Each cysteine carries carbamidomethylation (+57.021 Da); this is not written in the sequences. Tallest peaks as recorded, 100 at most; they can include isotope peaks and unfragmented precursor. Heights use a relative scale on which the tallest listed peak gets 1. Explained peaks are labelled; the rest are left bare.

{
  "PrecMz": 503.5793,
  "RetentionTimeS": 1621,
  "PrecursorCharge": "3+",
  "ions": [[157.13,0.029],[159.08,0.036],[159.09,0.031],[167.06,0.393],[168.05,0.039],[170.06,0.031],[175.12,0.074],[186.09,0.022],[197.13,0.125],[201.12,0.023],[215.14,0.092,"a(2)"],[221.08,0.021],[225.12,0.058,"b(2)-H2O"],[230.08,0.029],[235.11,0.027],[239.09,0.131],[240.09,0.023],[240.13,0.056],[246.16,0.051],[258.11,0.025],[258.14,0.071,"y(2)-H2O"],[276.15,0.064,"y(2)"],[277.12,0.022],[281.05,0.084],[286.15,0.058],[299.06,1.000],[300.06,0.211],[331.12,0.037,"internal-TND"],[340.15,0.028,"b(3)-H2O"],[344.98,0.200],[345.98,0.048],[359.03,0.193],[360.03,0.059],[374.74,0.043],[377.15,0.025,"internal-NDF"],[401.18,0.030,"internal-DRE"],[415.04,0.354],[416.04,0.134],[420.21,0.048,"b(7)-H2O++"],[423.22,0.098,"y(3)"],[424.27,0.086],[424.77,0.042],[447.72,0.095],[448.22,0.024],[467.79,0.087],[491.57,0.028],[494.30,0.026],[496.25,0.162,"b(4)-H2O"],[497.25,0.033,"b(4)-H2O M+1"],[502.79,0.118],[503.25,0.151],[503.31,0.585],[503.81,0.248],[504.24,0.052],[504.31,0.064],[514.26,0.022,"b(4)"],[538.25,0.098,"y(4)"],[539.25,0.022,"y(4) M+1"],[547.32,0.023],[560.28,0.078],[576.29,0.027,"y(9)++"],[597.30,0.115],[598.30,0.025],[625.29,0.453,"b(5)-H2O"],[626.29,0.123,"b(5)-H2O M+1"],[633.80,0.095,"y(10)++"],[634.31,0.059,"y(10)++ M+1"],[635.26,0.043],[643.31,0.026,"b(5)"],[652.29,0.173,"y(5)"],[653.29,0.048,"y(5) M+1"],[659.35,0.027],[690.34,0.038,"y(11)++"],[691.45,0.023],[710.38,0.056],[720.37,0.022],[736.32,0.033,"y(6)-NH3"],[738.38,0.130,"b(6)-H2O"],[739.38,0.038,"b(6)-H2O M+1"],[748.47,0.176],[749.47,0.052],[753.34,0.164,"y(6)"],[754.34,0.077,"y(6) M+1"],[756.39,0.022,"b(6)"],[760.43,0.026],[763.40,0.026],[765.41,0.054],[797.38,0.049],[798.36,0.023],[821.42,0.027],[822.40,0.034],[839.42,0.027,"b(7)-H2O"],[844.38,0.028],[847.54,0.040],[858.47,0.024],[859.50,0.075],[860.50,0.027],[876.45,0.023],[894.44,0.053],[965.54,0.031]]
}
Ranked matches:
#1 ELDRELTNDFEK 99%
Mods: none; Precursor error: +0.4 ppm; Share of listed intensity explained: 28%; Bond coverage: 10 of 11

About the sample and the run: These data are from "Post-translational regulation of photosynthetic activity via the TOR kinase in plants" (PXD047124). Organism of origin: Nicotiana benthamiana. Agroinfiltrated leaves; biotin-labelled proteins enriched on streptavidin beads, or GFP-fusions immunoprecipitated with anti-GFP nanobody beads; on-bead or S-trap trypsin digestion; C18 nanoLC, Q Exactive Plus positive mode, top-10 DDA. Sample conditions: material: leaf; treatment: biotin labelling; time: 30 min; extract: streptavidin enrichment of biotinylated proteins. The protease used was trypsin. Fragment ions were generated by HCD.